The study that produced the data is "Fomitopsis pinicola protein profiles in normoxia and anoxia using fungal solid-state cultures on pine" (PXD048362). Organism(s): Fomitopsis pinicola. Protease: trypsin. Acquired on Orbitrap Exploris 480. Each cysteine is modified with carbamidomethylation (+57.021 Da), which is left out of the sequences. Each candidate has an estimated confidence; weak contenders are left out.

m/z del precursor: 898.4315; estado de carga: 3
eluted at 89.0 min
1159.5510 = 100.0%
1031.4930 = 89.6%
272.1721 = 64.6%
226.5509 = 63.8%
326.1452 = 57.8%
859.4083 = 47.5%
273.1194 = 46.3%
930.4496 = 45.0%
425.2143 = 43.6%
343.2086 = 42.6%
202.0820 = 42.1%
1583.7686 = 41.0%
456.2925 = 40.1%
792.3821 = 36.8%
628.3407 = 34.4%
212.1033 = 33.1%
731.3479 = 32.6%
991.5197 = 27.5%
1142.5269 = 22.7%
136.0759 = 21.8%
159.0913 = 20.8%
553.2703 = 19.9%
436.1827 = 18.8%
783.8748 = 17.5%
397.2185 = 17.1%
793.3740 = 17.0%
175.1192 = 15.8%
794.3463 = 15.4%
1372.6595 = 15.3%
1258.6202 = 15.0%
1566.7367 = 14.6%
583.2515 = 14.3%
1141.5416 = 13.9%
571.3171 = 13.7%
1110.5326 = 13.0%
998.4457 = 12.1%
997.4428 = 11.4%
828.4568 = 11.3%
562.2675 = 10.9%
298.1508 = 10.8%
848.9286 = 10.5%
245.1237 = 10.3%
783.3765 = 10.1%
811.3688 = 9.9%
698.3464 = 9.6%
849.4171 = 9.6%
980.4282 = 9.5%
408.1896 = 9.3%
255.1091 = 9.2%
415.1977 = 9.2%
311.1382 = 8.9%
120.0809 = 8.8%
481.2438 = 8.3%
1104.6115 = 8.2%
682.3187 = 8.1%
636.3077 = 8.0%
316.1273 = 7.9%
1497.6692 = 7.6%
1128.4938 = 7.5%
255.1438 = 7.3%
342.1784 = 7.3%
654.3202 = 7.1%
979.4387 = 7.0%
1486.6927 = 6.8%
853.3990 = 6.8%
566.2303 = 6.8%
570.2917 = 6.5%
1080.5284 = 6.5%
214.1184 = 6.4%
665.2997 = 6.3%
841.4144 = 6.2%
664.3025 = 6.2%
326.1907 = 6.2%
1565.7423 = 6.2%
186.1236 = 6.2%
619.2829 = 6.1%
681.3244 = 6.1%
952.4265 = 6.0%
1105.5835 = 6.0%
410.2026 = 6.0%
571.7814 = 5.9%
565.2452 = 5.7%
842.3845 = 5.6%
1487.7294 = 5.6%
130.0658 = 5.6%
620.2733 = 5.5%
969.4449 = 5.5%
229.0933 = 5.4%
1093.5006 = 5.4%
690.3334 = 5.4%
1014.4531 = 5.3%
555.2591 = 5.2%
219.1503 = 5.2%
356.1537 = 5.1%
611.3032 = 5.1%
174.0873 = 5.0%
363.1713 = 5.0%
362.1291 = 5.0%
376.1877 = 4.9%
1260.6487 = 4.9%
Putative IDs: {"NSAYFVEWIPNNVQTAQCDIAPR": 0.99}
Chemical formula: C119H177N33O37S
Calculated mass: 2692.2704 Da
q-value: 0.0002
Observed mass: 2692.273 Da
Assigned peaks: 1159.5510 (y10), 1031.4930 (y9), 272.1721 (y2), 326.1452 (internal PNN), 859.4083 (y7), 273.1194 (b3), 930.4496 (y8), 425.2143 (internal PNNV), 343.2086 (y3), 202.0820 (b2), 1583.7686 (y14), 456.2925 (y4), 792.3821 (y14²⁺), 212.1033 (internal PN), 731.3479 (y6), 1142.5269 (y10-NH3), 136.0759 (Imm-Y), 159.0913 (Imm-W), 553.2703 (internal PNNVQ), 436.1827 (b4), 783.8748 (y14-NH3²⁺), 175.1192 (y1), 1372.6595 (y12), 1258.6202 (y11), 1566.7367 (y14-NH3), 583.2515 (b5), 1141.5416 (y10-H2O), 571.3171 (y5), 1110.5326 (b9), 998.4457 (b8 iso1), 997.4428 (b8), 562.2675 (internal FVEW), 848.9286 (y15²⁺), 245.1237 (a3), 783.3765 (y14-H2O²⁺), 811.3688 (b7), 408.1896 (a4), 255.1091 (b3-H2O), 415.1977 (internal VEW), 311.1382 (internal YF), 120.0809 (Imm-F), 481.2438 (internal AYFV), 682.3187 (b6), 316.1273 (internal EW), 255.1438 (y2-NH3), 342.1784 (internal NVQ), 654.3202 (a6), 979.4387 (b8-H2O), 1486.6927 (y13), 566.2303 (b5-NH3), 214.1184 (internal NV), 665.2997 (b6-NH3), 664.3025 (b6-H2O), 1565.7423 (y14-H2O), 186.1236 (internal NV-CO), 565.2452 (b5-H2O), 842.3845 (y7-NH3), 969.4449 (a8), 229.0933 (internal NN), 1093.5006 (b9-NH3), 555.2591 (a5), 174.0873 (a2), 376.1877 (internal FVE)